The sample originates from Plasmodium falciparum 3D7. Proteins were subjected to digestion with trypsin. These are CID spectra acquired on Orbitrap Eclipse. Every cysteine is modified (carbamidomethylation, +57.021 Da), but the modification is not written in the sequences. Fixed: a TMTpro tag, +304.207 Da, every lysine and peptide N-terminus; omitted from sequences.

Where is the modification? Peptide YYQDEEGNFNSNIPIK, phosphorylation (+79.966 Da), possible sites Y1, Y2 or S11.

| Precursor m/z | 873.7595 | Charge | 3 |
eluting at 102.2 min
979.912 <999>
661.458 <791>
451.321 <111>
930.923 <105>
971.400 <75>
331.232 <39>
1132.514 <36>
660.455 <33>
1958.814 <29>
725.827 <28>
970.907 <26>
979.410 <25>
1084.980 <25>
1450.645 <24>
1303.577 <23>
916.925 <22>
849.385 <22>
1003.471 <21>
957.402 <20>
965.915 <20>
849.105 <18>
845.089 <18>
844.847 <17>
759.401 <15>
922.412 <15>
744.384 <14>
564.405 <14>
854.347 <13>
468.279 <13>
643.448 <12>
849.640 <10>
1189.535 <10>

Take b6 at 1132.514, b8 at 1303.577 and b9 at 1450.645: this evidence fits S11 and not Y2. What is seen for b6 at 1132.514, b8 at 1303.577 and b9 at 1450.645 fits S11 and does not fit Y1. The peptide is YYQDEEGNFNS[+79.9663]NIPIK, with the modification on S11.

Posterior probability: 0.99
Identified fragments: [(451.321, "y1 +K"), (564.405, "y2 +I"), (661.458, "y3 +P"), (331.232, "y3++"), (744.384, "y10++"), (468.279, "b1 +Y"), (759.401, "b3 +YQ"), (1003.471, "b5 +DE"), (1132.514, "b6 +E"), (1189.535, "b7 +G"), (1303.577, "b8 +N"), (1450.645, "b9 +F"), (1958.814, "b13"), (643.448, "y3-H2O")]